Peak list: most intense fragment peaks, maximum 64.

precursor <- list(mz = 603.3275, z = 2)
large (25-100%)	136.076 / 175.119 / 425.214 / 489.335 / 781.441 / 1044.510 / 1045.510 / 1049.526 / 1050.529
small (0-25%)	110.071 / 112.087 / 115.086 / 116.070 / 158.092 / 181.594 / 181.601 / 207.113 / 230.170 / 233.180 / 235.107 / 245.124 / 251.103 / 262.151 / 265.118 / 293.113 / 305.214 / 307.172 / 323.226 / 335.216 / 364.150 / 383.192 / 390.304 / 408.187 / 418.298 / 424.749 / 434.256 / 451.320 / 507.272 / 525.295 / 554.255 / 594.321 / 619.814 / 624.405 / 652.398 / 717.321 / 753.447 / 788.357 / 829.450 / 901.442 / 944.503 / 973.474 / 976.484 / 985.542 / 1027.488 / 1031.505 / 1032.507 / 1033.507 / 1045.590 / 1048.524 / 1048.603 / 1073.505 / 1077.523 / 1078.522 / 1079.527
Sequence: [+304.2071]-LAYEYSR (very high, 99%)
PTMs: a TMTpro tag on the N-terminus
Monoisotopic mass: 1204.6413 Da
From protein: Mitochondrial ornithine transporter 1 (Slc25a15, Q9WVD5)
Protein positions: 285-291
Organism: Mus musculus
Measured neutral mass: 1204.640 Da
Peptide ends: one end was not made by the enzyme
Order taken from the database: none
Explained peaks: 175.119 = y1 +R, 262.151 = y2 +S, 425.214 = y3 +Y, 554.255 = y4 +E, 717.321 = y5 +Y, 788.357 = y6 +A, 418.298 = b1 +[+304.2071]-L, 489.335 = b2 +A, 652.398 = b3 +Y, 781.441 = b4 +E, 944.503 = b5 +Y, 158.092 = y1-NH3, 245.124 = y2-NH3, 408.187 = y3-NH3, 390.304 = a1, 624.405 = a3, 753.447 = a4, 594.321 = precursor-H2O²⁺, 364.150 = AYE internal, 112.087 = Imm-R-NH3, 136.076 = Imm-Y, 305.214 = cleaved tag

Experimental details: Derived from Mus musculus. Experimental condition: material: liver; mixed channels: liver from 8 mouse strains (129S1/SvImJ, A/J, C57BL/6J, CAST/EiJ, NOD/ShiLtJ, NZO/HlLtJ, PWK/PhJ, WSB/EiJ). Protease: trypsin. Instrument: Orbitrap Eclipse (fragmentation by HCD).